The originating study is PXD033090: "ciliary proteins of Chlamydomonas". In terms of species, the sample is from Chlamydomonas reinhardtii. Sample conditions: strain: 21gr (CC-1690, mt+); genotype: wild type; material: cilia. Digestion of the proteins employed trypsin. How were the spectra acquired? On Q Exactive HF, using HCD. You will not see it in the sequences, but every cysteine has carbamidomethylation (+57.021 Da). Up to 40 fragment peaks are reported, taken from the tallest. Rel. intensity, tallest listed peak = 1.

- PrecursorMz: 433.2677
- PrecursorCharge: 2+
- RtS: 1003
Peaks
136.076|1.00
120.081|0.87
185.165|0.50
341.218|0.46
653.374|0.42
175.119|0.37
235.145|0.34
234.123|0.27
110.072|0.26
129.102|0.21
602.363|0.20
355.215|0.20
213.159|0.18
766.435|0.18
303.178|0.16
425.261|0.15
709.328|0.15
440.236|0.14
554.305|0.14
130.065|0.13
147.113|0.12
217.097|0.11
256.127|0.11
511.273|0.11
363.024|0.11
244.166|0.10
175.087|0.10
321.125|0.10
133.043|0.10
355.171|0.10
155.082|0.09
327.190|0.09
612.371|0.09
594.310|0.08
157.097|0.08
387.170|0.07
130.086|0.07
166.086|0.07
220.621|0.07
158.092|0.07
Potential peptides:
* LVVEHLR, probability 0.98
PTMs: none; Monoisotopic mass: 864.5181 Da; Matched intensity: 27%; Bonds covered: 4 of 6; Order taken from the database: L1-V2, H5-L6
Explained peaks:
185.165	a2
653.374	y5
175.119	y1
110.072	imm H
213.159	b2
425.261	y3
554.305	y4
327.190	y5^2
158.092	y1-NH3